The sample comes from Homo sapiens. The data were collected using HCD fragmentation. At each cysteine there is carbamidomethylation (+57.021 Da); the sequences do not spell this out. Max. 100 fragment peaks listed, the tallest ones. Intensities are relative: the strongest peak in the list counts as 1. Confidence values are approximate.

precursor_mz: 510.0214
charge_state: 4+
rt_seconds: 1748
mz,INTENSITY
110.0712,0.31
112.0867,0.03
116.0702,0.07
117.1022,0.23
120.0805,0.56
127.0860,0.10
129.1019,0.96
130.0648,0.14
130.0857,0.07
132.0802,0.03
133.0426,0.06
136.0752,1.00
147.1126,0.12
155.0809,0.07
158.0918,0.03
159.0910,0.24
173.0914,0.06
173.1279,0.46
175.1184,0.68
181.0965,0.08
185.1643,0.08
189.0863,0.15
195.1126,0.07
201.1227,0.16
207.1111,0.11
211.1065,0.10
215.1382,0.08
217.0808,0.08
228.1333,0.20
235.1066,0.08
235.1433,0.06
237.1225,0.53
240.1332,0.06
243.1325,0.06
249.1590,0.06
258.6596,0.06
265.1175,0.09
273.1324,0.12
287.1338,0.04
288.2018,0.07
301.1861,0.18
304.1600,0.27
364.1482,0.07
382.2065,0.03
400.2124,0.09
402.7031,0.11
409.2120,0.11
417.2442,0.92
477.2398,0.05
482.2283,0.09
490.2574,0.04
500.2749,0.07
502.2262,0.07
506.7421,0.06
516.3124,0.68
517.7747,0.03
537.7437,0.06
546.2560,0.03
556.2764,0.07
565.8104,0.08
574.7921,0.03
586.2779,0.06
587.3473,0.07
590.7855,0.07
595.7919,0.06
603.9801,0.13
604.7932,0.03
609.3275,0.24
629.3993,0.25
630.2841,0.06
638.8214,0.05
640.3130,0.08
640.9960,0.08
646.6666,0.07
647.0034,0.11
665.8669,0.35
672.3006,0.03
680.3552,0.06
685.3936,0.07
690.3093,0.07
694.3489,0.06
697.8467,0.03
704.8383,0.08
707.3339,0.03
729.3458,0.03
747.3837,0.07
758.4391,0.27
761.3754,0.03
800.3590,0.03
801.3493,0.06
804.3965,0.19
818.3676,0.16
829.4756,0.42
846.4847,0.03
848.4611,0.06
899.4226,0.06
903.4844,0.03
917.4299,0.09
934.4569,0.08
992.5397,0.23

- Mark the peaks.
  175.1184	y1
304.1600	y2
417.2442	y3
516.3124	y4
258.6596	y4++
629.3993	y5
758.4391	y6
829.4756	y7
992.5397	y8
603.9801	y15+++
646.6666	y16+++
228.1333	b2
729.3458	b6
917.4299	b8
604.7932	b10++
640.3130	b11++
704.8383	b12++
761.3754	b13++
158.0918	y1-NH3
287.1338	y2-NH3
211.1065	b2-NH3
899.4226	b8-H2O
595.7919	b10-H2O++
301.1861	a3
189.0863	ST internal
207.1111	YA-CO internal
215.1382	EL-CO internal
235.1066	YA internal
243.1325	EL internal
364.1482	YAE internal
502.2262	TRED internal
112.0867	Imm-R-NH3
136.0752	Imm-Y
647.0034	y16+++ 13C

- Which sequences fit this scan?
  VQTREDSTKYAELVLER
Match probability: 99%

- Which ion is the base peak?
  You are looking at Imm-Y at m/z 136.0752, which corresponds to the immonium ion of tyrosine.

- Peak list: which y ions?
  y1, y2, y3, y4, y5, y6, y7, y8, y15 and y16.

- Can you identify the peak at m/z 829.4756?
  The peak at m/z 829.4756 belongs to y7, i.e. the last 7 residues (AELVLER), charge 1+.